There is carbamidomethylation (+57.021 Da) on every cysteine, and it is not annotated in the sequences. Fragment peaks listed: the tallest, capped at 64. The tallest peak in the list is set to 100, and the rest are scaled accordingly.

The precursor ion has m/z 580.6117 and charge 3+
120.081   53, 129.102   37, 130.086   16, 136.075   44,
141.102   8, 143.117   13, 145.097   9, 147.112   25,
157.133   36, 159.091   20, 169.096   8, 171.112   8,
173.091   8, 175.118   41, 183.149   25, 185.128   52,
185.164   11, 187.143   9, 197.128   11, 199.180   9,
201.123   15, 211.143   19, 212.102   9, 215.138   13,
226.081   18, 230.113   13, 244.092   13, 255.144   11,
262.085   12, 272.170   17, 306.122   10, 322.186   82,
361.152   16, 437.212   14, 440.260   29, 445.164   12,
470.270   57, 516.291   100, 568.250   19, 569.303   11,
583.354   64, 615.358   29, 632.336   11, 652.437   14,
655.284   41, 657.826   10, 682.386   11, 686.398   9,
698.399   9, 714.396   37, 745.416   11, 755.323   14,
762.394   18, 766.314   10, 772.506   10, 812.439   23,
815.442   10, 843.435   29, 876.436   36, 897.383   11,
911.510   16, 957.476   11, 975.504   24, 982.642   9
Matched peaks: 120.081 [b2-NH3^2+], 175.118 [y1], 322.186 [y2], 437.212 [y3], 470.270 [b4], 568.250 [y4], 583.354 [b5], 655.284 [y5], 686.398 [a6], 714.396 [b6], 766.314 [y6-NH3], 815.442 [a7], 843.435 [b7], 897.383 [y7], 957.476 [b8]
Proposed peptide: VRVDIMENQSMDFR - 0.99
Modifications: none
Elemental formula: C72H118N22O24S2
Calculated mass: 1738.8131 Da
Bond coverage: 10 of 13
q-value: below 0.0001
Protein: glutathione transferase (GSTM3, A0A671TME4)
Protein's organism: Sparus aurata
Neutral mass: 1738.813 Da
Order not fixed by the main ion series: V1-D4

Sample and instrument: The sample originates from Sparus aurata. The sample: material: skin mucus; treatment: hypoxia. The proteins had been digested by trypsin. The instrument used was Q Exactive.